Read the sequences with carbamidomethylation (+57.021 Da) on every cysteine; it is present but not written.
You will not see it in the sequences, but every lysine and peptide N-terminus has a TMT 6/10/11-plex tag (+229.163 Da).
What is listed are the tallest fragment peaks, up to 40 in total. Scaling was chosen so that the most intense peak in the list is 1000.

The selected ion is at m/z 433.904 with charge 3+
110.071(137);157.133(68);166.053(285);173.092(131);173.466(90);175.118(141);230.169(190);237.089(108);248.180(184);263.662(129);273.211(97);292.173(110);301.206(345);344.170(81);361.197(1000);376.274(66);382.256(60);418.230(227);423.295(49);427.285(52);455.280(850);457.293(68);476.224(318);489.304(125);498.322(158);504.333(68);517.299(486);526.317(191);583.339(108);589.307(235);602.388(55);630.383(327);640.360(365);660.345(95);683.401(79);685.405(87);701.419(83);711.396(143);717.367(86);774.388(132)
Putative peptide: APGAGGALDWR (99%)
PTMs: only the fixed ones; Elemental formula: C55[13C]4H91N16[15N]O16; Calculated mass: 1298.6934 Da; Backbone bonds with an ion: 9 of 10; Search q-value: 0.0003; Protein: Eukaryotic translation initiation factor 3 subunit D (CTHT_0003590, G0RZN4); Organism: Chaetomium thermophilum; Measured neutral mass: 1298.690 Da
Fragment annotation: 175.118 is y1 | 230.169 is intact tag | 273.211 is a1 | 301.206 is b1 | 344.170 is y2-NH3 | 361.197 is y2 | 427.285 is a3 | 455.280 is b3 | 476.224 is y3 | 498.322 is a4 | 526.317 is b4 | 583.339 is b5 | 589.307 is y4 | 640.360 is b6 | 660.345 is y5 | 683.401 is a7 | 711.396 is b7 | 717.367 is y6 | 774.388 is y7

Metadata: Sampled organism(s): Thermochaetoides thermophila. Recorded for this sample: strain: CGMCC 3.17990; material: mycelium; medium: CCM medium; time: 3 days growth; temperature: 30, 50 and 55 °C mixed in one TMT set; fraction: 8. Peptides were generated by digestion with trypsin. The instrument in this experiment was Q Exactive Plus; ions were fragmented by HCD.